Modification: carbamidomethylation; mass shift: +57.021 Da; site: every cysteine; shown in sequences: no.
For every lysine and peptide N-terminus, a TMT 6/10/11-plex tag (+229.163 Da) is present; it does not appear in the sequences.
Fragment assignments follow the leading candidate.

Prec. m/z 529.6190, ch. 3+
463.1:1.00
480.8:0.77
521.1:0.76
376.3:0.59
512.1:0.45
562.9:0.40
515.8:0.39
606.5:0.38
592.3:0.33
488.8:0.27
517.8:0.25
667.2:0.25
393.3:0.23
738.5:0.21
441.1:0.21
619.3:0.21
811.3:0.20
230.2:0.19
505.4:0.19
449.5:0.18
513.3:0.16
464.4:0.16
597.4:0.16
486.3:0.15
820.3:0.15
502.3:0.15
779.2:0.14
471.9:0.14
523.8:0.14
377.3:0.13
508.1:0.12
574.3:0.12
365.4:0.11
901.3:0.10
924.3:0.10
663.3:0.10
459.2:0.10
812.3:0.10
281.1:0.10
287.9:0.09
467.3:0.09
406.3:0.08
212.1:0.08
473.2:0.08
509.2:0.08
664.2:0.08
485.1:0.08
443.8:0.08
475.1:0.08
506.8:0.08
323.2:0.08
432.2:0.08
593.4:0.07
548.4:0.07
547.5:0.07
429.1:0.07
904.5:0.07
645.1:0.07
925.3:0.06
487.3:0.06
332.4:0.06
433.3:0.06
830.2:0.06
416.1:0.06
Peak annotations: [(376.3, "y1"), (592.3, "y3"), (663.3, "y4"), (332.4, "y4++"), (811.3, "b5"), (406.3, "b5++"), (463.1, "b6++"), (562.9, "b8++"), (606.5, "b9++"), (574.3, "y3-H2O"), (449.5, "b7-H3PO4++"), (597.4, "b9-H2O++ or b3"), (523.8, "prec-H2O+++"), (377.3, "y1 isotope"), (593.4, "y3 isotope"), (812.3, "b5 isotope")]
Candidates:
- SIS[Phospho]VDLAESK | uncertain, 60%
- S[Phospho]ISVDLAESK | outside chance, 35%
From protein: Kinetochore-associated protein DSN1 homolog (DSN1, Q9H410)
Protein positions: 123-132
Organism: Homo sapiens
Observed mass: 1585.835 Da

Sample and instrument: Species sampled: Homo sapiens. Experimental condition: strain: HEK293T; material: cells; extract: phosphopeptide enrichment (Fe-NTA); fraction: 5. The digest was prepared with trypsin. Instrument used: Orbitrap Fusion Lumos. Fragmentation used: CID. Fragments were measured at unit resolution, so match them within 0.5 m/z.